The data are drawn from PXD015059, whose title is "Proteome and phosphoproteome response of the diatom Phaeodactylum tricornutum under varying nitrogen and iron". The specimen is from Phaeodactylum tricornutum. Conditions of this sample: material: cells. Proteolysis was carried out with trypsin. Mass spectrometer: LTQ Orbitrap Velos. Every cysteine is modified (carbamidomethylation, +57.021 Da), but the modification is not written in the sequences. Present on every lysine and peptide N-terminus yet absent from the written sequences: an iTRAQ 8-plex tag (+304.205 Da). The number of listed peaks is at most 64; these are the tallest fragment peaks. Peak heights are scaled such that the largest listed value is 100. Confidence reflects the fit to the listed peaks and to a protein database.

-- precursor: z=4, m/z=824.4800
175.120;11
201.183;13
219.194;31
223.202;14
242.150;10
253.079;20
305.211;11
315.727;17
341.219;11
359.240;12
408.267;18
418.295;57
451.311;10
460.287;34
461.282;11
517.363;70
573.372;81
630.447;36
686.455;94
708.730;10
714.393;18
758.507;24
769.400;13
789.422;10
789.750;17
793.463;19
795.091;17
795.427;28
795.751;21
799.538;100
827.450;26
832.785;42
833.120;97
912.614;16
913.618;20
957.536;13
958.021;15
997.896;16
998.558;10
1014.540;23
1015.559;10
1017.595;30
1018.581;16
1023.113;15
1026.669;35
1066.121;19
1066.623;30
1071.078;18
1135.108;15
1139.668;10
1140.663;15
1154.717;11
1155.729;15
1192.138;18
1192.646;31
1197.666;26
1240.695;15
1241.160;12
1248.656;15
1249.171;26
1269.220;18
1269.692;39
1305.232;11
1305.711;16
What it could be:
* IVLQGSDFSDN(deam)KNLQNLLILTAIR [65%]
* IVLQGSDFSDNKN(deam)LQNLLILTAIR [30%]
Too few site-determining ions to place the modification firmly.
Species: Phaeodactylum tricornutum; Observed mass: 3293.891 Da
Marked peaks for the first candidate:
175.120;11 = y(1)
201.183;13 = none
219.194;31 = none
223.202;14 = none
242.150;10 = internal LQ
253.079;20 = none
305.211;11 = intact tag
315.727;17 = none
341.219;11 = internal VLQ
359.240;12 = y(3)
408.267;18 = none
418.295;57 = b(1)
451.311;10 = none
460.287;34 = y(4)
461.282;11 = none
517.363;70 = b(2)
573.372;81 = y(5)
630.447;36 = b(3)
686.455;94 = y(6)
708.730;10 = none
714.393;18 = none
758.507;24 = b(4)
769.400;13 = none
789.422;10 = none
789.750;17 = none
793.463;19 = none
795.091;17 = none
795.427;28 = none
795.751;21 = none
799.538;100 = y(7)
827.450;26 = y(19)+++
832.785;42 = none
833.120;97 = none
912.614;16 = y(8)
913.618;20 = none
957.536;13 = b(12)++
958.021;15 = none
997.896;16 = none
998.558;10 = none
1014.540;23 = b(13)++
1015.559;10 = none
1017.595;30 = b(7)
1018.581;16 = none
1023.113;15 = none
1026.669;35 = y(9)
1066.121;19 = y(16)++
1066.623;30 = y(16)++ M+1
1071.078;18 = b(14)++
1135.108;15 = b(15)++
1139.668;10 = y(17)++
1140.663;15 = none
1154.717;11 = y(10)
1155.729;15 = y(10) M+1
1192.138;18 = b(16)++
1192.646;31 = b(16)++ M+1
1197.666;26 = none
1240.695;15 = y(19)++
1241.160;12 = none
1248.656;15 = none
1249.171;26 = none
1269.220;18 = y(20)++
1269.692;39 = none
1305.232;11 = b(18)++
1305.711;16 = none